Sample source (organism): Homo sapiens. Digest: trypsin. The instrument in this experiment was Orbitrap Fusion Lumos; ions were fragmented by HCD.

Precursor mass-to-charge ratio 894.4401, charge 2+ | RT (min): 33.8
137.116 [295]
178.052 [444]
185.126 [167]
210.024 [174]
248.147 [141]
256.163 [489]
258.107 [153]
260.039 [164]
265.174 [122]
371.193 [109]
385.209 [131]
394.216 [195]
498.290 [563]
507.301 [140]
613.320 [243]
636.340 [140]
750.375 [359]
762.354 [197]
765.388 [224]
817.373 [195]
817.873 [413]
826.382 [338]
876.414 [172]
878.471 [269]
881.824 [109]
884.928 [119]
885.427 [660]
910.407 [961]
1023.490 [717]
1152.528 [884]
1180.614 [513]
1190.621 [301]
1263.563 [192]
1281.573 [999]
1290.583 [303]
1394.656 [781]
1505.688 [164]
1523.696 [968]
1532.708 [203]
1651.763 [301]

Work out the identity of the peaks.
185.126 y1; 256.163 y2; 385.209 y3; 498.290 y4; 613.320 y5; 750.375 y6; 910.407 y7; 1023.490 y8; 1152.528 y9; 1281.573 y10; 1394.656 y11; 1523.696 y12; 762.354 y12(2+); 1651.763 y13; 826.382 y13(2+); 265.174 b2; 394.216 b3; 507.301 b4; 636.340 b5; 765.388 b6; 878.471 b7; 1290.583 b10; 1532.708 b12; 1263.563 y10-H2O; 1505.688 y12-H2O; 817.373 y13-H2O(2+); 817.873 y13-NH3(2+); 248.147 b2-NH3; 885.427 parent-H2O(2+); 258.107 QE internal; 371.193 QEL internal

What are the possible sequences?
K(+8.01)QELEEIC(+57.02)HDLEAR(+10.01)
Match probability: 0.99

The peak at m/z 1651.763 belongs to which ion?
Ion: y13. m/z: 1651.763. Corresponds to the last 13 residues (QELEEICHDLEAR), charge 1+.

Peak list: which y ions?
y1, y2, y3, y4, y5, y6, y7, y8, y9, y10, y11, y12 and y13.

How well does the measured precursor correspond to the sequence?
Error +1.0 ppm vs. calculated m/z 894.4392.